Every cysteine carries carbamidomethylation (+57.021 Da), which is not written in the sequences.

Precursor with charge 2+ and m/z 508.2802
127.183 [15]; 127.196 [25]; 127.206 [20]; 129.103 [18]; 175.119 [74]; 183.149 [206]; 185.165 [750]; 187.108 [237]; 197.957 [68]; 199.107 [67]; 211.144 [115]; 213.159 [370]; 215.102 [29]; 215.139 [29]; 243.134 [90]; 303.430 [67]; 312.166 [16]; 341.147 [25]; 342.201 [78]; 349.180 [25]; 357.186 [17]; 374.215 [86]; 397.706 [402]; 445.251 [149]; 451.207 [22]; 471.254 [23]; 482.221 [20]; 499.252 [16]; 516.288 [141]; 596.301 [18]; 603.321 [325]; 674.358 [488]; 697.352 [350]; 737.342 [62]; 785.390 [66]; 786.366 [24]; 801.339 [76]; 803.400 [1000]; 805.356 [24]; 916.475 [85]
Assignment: VLEASAAAQR
ID confidence: 0.99
Modifications: none
Error: +0.0 ppm
Intensity explained: 66%
Bonds covered: 8 of 9
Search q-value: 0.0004
Protein: Coactosin-like protein (coaA, A0A2B4RQ61)
Protein positions: 148-157
Stretches of unproven order: A8-Q9
What each peak is: 175.12 = y1; 374.22 = y3; 445.25 = y4; 516.29 = y5; 603.32 = y6; 674.36 = y7; 803.40 = y8; 916.48 = y9; 213.16 = b2; 342.20 = b3; 357.19 = y3-NH3; 785.39 = y8-H2O; 786.37 = y8-NH3; 185.17 = a2; 215.14 = internal-LE-CO; 243.13 = internal-LE

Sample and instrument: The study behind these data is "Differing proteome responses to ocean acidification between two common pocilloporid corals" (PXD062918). Species: Stylophora pistillata. Experimental condition: material: whole body tissue; treatment: seawater pCO2 ~480 ppm (control); time: 62 days; medium: seawater at 28 C; method: Q Exactive HF, label-free. enzyme=trypsin. Method used for fragmentation: HCD.